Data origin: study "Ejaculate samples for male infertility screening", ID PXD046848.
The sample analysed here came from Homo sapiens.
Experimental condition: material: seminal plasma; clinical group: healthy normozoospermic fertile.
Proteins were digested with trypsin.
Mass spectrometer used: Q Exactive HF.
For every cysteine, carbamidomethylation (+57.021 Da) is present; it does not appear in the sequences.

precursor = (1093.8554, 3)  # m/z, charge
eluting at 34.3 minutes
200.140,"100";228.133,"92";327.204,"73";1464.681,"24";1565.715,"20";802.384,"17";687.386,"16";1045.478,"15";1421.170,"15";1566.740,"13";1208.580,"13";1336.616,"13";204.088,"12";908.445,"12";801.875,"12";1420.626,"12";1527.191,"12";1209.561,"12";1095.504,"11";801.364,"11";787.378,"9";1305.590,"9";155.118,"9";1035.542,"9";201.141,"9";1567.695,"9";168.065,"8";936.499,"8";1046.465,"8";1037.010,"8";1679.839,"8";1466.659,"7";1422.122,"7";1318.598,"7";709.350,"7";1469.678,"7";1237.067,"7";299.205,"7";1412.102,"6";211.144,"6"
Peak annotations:
ion	m/z
a2	200.140
internal PI	211.144
b2	228.133
a3	299.205
b3	327.204
y6	687.386
b16++	908.445
b9	1035.542
y9	1045.478
y21++	1237.067
y22++	1305.590
y11-H2O	1318.598
y11	1336.616
y24-NH3++	1412.102
y24++	1420.626
b13	1464.681
y13	1565.715
Leading candidate: NIVITEHEVAQDDHLTQQYNEDRNPIST, probability 0.90
Monoisotopic mass: 3278.5440 Da | Mass error: +0.1 ppm | Backbone bonds with an ion: 12 of 27 | Source protein: Semenogelin-2 (SEMG2, Q02383) | Organism: Homo sapiens | Neutral mass: 3278.544 Da